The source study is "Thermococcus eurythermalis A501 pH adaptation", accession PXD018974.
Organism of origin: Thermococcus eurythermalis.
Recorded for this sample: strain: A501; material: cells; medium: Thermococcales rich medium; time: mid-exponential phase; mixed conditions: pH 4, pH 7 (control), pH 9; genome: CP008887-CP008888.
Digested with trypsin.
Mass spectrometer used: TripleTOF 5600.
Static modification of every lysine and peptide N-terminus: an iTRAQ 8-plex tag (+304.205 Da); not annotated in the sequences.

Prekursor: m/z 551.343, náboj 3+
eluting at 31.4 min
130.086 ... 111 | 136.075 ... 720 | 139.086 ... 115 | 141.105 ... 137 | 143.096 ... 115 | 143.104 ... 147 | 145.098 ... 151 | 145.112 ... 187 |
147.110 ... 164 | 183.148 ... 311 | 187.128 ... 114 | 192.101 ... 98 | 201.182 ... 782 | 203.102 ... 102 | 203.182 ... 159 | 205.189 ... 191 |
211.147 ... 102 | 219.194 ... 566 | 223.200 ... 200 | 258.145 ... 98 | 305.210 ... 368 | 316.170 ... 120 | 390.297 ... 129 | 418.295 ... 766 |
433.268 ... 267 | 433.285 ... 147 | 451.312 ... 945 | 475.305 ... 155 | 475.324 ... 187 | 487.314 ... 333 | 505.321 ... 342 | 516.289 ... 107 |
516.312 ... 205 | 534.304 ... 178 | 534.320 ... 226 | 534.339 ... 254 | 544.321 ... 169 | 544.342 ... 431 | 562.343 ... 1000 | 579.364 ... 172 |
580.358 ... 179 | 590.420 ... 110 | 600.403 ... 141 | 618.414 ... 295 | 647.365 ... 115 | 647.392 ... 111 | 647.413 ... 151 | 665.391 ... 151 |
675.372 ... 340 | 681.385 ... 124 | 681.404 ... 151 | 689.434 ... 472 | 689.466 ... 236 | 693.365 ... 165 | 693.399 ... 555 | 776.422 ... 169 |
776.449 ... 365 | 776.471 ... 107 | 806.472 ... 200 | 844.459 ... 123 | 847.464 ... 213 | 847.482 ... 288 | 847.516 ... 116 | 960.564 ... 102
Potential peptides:
- QTIEAIIQK - 99%
Elemental formula: C60[13C]14H130N18[15N]2O21; Cleavages seen: 8 of 8; Protein's organism: Thermococcus eurythermalis
Peak identities: y(2)-17 at 562.343 | y(1) at 451.312 | intact tag at 305.210 | b(4) at 776.449 | b(5) at 847.482 | b(1) at 433.268 | b(2) at 534.320 | b(2)-18 at 516.312 | y(2) at 579.364 | b(3) at 647.413 | b(6) at 960.564